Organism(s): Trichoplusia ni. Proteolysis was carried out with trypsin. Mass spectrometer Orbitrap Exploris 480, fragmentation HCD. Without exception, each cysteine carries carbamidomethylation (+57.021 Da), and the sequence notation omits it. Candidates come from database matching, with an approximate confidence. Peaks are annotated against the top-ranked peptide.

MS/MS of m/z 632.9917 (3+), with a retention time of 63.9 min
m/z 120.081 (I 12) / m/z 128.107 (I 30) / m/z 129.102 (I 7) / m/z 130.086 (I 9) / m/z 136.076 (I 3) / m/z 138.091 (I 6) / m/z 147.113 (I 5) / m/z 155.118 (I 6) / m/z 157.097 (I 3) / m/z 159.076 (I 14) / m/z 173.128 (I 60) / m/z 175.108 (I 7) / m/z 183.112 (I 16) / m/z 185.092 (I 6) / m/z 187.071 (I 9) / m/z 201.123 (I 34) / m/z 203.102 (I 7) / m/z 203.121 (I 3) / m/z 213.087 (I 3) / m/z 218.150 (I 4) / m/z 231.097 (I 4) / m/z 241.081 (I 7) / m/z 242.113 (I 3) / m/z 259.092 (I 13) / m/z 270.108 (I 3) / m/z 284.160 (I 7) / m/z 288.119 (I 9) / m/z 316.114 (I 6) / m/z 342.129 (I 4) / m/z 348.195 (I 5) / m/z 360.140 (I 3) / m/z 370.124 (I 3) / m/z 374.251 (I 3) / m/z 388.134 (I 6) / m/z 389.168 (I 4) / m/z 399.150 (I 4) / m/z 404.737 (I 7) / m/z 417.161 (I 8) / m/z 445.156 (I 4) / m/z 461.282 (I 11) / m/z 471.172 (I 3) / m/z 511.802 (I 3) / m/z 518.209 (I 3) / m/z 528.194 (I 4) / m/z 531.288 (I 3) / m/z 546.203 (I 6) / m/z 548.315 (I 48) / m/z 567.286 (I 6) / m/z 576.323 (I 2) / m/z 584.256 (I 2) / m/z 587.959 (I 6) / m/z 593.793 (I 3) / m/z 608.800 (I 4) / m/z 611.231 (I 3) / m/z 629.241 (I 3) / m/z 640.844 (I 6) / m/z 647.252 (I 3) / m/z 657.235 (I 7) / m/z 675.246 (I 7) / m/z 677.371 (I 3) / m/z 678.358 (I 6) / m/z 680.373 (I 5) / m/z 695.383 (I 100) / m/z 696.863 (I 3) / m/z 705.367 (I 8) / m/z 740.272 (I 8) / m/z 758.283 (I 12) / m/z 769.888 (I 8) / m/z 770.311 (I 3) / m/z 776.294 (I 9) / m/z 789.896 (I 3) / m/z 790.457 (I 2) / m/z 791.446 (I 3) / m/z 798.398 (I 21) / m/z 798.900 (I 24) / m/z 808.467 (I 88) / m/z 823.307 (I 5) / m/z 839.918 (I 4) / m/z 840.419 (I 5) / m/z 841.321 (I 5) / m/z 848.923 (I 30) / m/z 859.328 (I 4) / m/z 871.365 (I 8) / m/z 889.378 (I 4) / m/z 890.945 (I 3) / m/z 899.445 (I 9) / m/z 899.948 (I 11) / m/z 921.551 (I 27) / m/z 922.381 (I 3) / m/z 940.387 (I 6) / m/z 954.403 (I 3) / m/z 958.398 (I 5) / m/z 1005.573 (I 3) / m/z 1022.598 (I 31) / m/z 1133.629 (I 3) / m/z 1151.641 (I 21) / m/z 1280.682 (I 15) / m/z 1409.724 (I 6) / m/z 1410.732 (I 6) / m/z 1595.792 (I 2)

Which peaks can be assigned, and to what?
147.11 is y1 +K, 218.15 is y2 +A, 374.25 is y3 +R, 461.28 is y4 +S, 548.32 is y5 +S, 695.38 is y6 +F, 348.20 is y6(2+), 808.47 is y7 +I, 404.74 is y7(2+), 921.55 is y8 +I, 1022.60 is y9 +T, 511.80 is y9(2+), 1151.64 is y10 +E, 576.32 is y10(2+), 1280.68 is y11 +E, 640.84 is y11(2+), 1409.72 is y12 +E, 705.37 is y12(2+), 769.89 is y13(2+) +E, 1595.79 is y14 +G, 798.40 is y14(2+), 848.92 is y15(2+) +T, 899.45 is y16(2+) +T, 201.12 is b2 +VT, 129.10 is y1-H2O, 130.09 is y1-NH3, 531.29 is y5-NH3, 677.37 is y6-H2O, 678.36 is y6-NH3, 790.46 is y7-H2O, 791.45 is y7-NH3, 1005.57 is y9-NH3, 1133.63 is y10-H2O, 839.92 is y15-H2O(2+), 183.11 is b2-H2O, 284.16 is b3-H2O, 958.40 is b9-H2O, 173.13 is a2, 159.08 is int TG, 175.11 is int TT-CO, 185.09 is int TT-H2O, 187.07 is int GE, 203.10 is int TT, 213.09 is int ET-H2O, 231.10 is int ET, 241.08 is int EE-H2O, 259.09 is int EE, 270.11 is int TGE-H2O, 288.12 is int TGE, 316.11 is int GEE, 342.13 is int EET-H2O, 360.14 is int EET, 370.12 is int EEE-H2O, 388.13 is int EEE, 389.17 is int TTGE, 417.16 is int TGEE, 445.16 is int GEEE, 120.08 is Imm-F, 798.90 is y14(2+) iso1, 840.42 is y15-H2O(2+) iso1, 899.95 is y16(2+) iso1, 1410.73 is y12 iso1

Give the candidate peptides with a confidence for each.
VTTGEEEETIIFSSRAK
How sure: 99%

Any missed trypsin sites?
1, namely after R15.